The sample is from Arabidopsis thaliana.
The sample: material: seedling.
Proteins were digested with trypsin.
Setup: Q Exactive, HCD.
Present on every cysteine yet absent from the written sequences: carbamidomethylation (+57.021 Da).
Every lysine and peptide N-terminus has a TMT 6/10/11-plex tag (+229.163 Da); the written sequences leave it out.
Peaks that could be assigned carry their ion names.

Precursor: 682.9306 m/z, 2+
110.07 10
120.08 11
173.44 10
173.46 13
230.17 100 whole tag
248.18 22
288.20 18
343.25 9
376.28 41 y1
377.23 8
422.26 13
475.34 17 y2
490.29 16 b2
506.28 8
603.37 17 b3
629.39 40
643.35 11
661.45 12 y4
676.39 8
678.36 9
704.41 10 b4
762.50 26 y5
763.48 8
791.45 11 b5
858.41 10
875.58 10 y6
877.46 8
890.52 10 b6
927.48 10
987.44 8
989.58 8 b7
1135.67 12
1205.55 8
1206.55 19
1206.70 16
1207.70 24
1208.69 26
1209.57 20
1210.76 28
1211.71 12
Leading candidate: PYITSVVK, 0.99
Matched intensity: 41%
Residues whose order the peaks leave open: P1-Y2